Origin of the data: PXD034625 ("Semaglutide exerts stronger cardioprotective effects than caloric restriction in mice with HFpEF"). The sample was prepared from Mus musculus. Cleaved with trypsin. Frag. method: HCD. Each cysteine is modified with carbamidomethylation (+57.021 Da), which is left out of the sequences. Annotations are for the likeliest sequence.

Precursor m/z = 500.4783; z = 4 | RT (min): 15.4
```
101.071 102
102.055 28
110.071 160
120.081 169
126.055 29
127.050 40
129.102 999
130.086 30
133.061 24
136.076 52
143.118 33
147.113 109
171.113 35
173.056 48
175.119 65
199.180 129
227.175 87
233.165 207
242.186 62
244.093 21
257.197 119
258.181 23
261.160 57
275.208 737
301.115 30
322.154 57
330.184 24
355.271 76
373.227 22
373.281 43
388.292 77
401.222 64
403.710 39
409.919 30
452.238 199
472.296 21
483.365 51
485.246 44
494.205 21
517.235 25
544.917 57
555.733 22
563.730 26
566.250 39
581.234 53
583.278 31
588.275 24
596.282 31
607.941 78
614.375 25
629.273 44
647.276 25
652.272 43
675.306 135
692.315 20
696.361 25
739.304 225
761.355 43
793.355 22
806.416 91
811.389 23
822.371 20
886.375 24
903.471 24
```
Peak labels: 175.119 = y1 +R | 322.154 = y2 +M[Oxidation] | 647.276 = y5 +GHM | 692.315 = y11²⁺ | 793.355 = y12²⁺ +W[Oxidation] | 629.273 = y15³⁺ +GDQ | 171.113 = b2 +IG | 583.278 = y5-CH4SO | 696.361 = y6-CH4SO | 811.389 = y7-CH4SO | 761.355 = y12-CH4SO²⁺ | 143.118 = a2 | 101.071 = imm(Q) | 110.071 = imm(H)
Possible peptides:
1) IGDQW[Oxidation]DKQHDLGHMM[Oxidation]R | 35%
2) anything else | 65%
Observed mass: 1997.884 Da